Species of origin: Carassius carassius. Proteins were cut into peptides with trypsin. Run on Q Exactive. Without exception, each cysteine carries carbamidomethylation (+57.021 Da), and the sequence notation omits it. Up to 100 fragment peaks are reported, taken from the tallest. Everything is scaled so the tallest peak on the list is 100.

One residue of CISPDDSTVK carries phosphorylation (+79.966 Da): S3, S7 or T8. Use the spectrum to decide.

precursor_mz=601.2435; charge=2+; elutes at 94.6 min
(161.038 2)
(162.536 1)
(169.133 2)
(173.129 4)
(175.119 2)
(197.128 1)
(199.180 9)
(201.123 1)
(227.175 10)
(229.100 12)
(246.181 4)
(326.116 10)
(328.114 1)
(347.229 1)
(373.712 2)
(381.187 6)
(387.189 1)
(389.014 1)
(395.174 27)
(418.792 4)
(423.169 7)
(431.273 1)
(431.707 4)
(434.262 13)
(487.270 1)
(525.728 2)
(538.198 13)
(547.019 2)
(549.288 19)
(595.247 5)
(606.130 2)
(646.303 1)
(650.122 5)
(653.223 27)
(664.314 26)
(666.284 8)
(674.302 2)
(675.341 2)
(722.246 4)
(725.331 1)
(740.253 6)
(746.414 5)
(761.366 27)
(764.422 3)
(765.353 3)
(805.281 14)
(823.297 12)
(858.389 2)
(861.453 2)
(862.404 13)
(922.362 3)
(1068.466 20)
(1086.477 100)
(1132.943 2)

The site is S3, and the peptide is written CIS(+79.97)PDDSTVK. ion(s): y5 at 549.288, y6 at 664.314 and y7 at 761.366 | fits: S3 | does not fit: S7. There is a fit between y5 at 549.288, y6 at 664.314 and y7 at 761.366 and S3, and none between y5 at 549.288, y6 at 664.314 and y7 at 761.366 and T8.

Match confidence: almost certain
Fragment annotation:
y2	246.181
y3	347.229
y4	434.262
y5	549.288
y6	664.314
y7	761.366
y7++	381.187
y6-H2O	646.303
PDD internal	328.114